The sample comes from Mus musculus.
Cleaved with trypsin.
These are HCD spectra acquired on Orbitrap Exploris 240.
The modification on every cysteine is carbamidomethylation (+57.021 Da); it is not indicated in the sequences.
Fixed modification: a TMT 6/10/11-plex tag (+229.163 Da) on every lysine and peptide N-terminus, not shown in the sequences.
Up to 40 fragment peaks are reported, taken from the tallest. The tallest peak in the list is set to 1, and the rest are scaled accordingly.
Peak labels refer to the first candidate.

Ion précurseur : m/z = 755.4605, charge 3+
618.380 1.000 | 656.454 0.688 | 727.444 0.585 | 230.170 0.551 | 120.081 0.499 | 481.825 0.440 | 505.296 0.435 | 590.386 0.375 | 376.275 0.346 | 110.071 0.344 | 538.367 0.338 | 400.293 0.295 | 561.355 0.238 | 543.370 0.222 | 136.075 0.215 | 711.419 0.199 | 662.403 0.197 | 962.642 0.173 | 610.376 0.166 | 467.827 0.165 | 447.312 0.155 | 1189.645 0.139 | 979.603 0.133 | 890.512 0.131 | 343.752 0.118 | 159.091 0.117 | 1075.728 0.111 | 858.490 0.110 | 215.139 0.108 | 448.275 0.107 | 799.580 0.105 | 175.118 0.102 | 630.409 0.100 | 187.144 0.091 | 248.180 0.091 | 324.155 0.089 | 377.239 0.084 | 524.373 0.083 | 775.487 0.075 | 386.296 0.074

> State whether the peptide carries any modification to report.
No, nothing to report.

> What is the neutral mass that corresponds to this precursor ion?
Evaluating 3 × (m/z − 1.00728) gives 2263.360 Da.

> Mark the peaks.
y1+ +K (376.275) | y2+ +A (447.312) | y3+ +Y (610.376) | y4+ +T (711.419) | y5+ +F (858.490) | y8+ +PSF (1189.645) | b2++ +KV (343.752) | b3+ +L (799.580) | b3++ (400.293) | b4+ +Y (962.642) | b4++ (481.825) | b5+ +L (1075.728) | b5++ (538.367) | b7++ +PS (630.409) | imm. F (120.081) | imm. Y (136.075) | whole tag (230.170)

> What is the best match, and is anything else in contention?
KVLYLPSFFTYAK - firm
Probable co-eluting peptide: LTVLPPELGNLDLTGQK/3 at m/z 756.12, with b3+ (543.370) | y3+ (561.355) | b4+ (656.454) | y4+ (662.403) | y5+ (775.487) | y6+ (890.512) | b7+ (979.603)